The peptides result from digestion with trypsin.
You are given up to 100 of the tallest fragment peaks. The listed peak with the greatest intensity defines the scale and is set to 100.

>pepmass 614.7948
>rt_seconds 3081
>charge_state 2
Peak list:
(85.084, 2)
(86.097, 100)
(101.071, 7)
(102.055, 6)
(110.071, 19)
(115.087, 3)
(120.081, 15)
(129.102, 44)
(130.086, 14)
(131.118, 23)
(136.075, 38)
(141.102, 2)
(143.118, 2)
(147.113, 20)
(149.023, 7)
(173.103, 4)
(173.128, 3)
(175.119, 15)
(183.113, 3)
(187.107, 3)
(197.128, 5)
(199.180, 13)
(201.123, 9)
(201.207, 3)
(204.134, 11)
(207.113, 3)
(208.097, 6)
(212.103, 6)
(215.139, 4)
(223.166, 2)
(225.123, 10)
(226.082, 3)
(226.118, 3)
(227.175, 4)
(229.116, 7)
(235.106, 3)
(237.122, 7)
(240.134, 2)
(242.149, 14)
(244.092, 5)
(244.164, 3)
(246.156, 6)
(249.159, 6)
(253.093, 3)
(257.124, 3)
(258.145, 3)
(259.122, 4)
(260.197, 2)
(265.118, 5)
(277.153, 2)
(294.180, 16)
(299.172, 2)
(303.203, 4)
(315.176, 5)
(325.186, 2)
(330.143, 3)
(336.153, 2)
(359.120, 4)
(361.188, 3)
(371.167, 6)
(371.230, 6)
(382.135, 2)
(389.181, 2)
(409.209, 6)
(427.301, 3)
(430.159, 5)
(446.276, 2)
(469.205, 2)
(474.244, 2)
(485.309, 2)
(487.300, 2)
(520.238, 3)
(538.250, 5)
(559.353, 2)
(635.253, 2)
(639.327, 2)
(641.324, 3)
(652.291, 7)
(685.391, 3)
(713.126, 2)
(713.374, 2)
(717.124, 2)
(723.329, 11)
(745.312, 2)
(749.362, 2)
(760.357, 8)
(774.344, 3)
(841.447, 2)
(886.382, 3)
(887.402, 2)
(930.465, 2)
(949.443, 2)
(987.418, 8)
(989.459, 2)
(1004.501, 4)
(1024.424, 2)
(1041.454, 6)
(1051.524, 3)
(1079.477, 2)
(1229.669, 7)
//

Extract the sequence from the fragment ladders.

From precursor m/z 614.7948 and charge 2+, the neutral mass comes to 1227.575 Da.

From a start of water plus a proton (19.018), the y ions read from the C-terminal end:
y1 147.113: +128.095 = K
y2 294.180: +147.067 = F
y3 409.209: +115.029 = D
y4 538.250: +129.041 = E
y5 652.291: +114.041 = N
y6 723.329: +71.038 = A
Last y ion to MH+: 505.25 = an unresolved gap

Result: {505.25}ANEDFK, incomplete where a mass is shown.

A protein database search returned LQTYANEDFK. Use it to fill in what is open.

LQTY accounts for the 505.25 gap (calc. 505.254).
Whole peptide: calculated 1227.577 Da, measured 1227.575.

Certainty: 0.99
Peak assignments:
- 86.10: immonium L/I
- 101.07: immonium Q
- 102.06: immonium E
- 120.08: immonium F
- 129.10: y1-H2O
- 130.09: y1-NH3
- 136.08: immonium Y
- 147.11: y1
- 225.12: b2-NH3
- 242.15: b2
- 277.15: y2-NH3
- 294.18: y2
- 325.19: b3-H2O
- 336.15: internal TYA
- 359.12: internal NED
- 409.21: y3
- 430.16: internal ANED
- 520.24: y4-H2O
- 538.25: y4
- 652.29: y5
- 723.33: y6